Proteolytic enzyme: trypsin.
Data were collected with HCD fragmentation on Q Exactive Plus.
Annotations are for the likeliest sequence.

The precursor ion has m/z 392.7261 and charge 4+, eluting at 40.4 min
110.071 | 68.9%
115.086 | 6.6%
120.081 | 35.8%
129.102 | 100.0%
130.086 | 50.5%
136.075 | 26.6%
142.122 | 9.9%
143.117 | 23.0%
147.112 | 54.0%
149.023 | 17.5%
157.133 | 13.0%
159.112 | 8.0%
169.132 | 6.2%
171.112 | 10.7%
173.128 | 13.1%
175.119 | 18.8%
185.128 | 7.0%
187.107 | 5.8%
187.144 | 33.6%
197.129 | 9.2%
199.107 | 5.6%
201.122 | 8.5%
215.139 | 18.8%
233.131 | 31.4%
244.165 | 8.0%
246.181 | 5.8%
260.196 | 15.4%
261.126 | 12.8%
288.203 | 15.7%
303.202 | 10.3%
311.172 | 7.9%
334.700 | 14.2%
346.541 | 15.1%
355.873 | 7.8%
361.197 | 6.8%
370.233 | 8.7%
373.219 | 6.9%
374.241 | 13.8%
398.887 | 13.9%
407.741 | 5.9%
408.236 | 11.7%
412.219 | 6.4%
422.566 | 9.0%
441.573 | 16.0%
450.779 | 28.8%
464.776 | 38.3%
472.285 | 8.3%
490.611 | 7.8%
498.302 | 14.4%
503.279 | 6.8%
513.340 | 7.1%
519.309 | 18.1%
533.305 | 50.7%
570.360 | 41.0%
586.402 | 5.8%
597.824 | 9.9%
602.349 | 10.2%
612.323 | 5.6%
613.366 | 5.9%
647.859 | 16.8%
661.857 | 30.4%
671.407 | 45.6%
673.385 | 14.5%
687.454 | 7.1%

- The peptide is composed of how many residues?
  A total of 15 residues.

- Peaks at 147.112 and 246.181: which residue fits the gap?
  Observed difference: 99.069. Matching residue: valine (V). Residue mass: 99.068.

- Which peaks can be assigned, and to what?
  129.102 = a2, 110.071 = imm. H, 147.112 = y1, 533.305 = b10^2, 130.086 = y1-NH3, 464.776 = b9^2, 120.081 = imm. F, 661.857 = b13^2, 441.573 = b13^3, 334.700 = b7^2, 398.887 = b11^3, 374.241 = y4, 408.236 = b8^2, 303.202 = y3, 597.824 = b11^2, 422.566 = b12^3, 355.873 = b10^3, 503.279 = y5, 246.181 = y2

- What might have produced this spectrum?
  {"VGRGAARFLHEAGVK": "very high"}

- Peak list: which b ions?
  b7, b8, b9, b10, b11, b12 and b13.

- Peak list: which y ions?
  y1, y2, y3, y4 and y5.